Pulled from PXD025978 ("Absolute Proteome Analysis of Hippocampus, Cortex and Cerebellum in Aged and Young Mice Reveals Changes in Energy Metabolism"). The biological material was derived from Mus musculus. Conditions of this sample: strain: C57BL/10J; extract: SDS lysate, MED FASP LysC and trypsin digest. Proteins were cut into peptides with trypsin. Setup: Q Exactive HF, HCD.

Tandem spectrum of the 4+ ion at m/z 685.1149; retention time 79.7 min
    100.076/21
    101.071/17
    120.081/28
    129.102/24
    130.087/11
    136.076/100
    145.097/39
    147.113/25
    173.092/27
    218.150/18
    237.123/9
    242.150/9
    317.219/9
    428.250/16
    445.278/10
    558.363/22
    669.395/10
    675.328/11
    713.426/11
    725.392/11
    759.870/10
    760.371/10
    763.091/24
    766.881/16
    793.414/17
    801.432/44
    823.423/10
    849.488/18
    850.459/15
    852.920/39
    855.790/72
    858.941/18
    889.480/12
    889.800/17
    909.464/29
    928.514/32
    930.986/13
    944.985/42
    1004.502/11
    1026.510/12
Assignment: ATYDIEVNTRRAQADLAYQLQVAK 0.99
Mods: none
Elemental formula: C119H193N35O39
Theoretical neutral mass: 2736.4195 Da
Matched intensity: 70%
Precursor neutral mass: 2736.430 Da
Order taken from the database: A1-T2, E6-D15
Fragment ions:
    100.076/21 ?
    101.071/17 immonium Q
    120.081/28 ?
    129.102/24 y1-18
    130.087/11 y1-17
    136.076/100 immonium Y
    145.097/39 a2
    147.113/25 y1
    173.092/27 b2
    218.150/18 y2
    237.123/9 ?
    242.150/9 int(QL)
    317.219/9 y3
    428.250/16 y4-17
    445.278/10 y4
    558.363/22 y5
    669.395/10 y6-17
    675.328/11 ?
    713.426/11 ?
    725.392/11 y19^3
    759.870/10 ?
    760.371/10 ?
    763.091/24 y20^3
    766.881/16 ?
    793.414/17 ?
    801.432/44 y21^3
    823.423/10 ?
    849.488/18 y7
    850.459/15 ?
    852.920/39 b15^2
    855.790/72 y22^3
    858.941/18 ?
    889.480/12 ?
    889.800/17 ?
    909.464/29 b16^2
    928.514/32 ?
    930.986/13 ?
    944.985/42 b17^2
    1004.502/11 ?
    1026.510/12 b18^2